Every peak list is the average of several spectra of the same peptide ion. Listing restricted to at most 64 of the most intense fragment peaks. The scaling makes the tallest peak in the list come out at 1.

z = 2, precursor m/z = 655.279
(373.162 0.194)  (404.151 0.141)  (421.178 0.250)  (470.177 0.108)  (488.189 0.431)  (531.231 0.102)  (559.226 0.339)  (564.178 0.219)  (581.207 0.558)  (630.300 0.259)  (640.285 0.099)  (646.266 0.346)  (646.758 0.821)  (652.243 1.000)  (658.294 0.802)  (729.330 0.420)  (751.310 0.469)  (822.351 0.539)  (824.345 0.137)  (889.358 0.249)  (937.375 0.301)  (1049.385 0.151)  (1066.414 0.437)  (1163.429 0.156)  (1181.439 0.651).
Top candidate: KDEDAVAC[Carbamidomethyl]C[Carbamidomethyl]NK
Assignment confidence: 99%
Molecular formula: C50H84N16O21S2 | Calculated monoisotopic mass: 1308.5438 Da | Matched intensity: 99% | Bond coverage: 10 of 10 | Order taken from the database: none
What each peak is:
(373.162 0.194)[b3]  (404.151 0.141)[y3-17]  (421.178 0.250)[y3]  (470.177 0.108)[b4-18]  (488.189 0.431)[b4]  (531.231 0.102)[a5]  (559.226 0.339)[b5]  (564.178 0.219)[y4-17]  (581.207 0.558)[y4]  (630.300 0.259)[a6]  (640.285 0.099)[b6-18]  (646.266 0.346)[parent-18^2+]  (646.758 0.821)[parent-17^2+]  (652.243 1.000)[y5]  (658.294 0.802)[b6]  (729.330 0.420)[b7]  (751.310 0.469)[y6]  (822.351 0.539)[y7]  (824.345 0.137)[none]  (889.358 0.249)[b8]  (937.375 0.301)[y8]  (1049.385 0.151)[b9]  (1066.414 0.437)[y9]  (1163.429 0.156)[b10]  (1181.439 0.651)[y10].

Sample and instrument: Organism of origin: Zea mays. Note that fragmentation was by CID.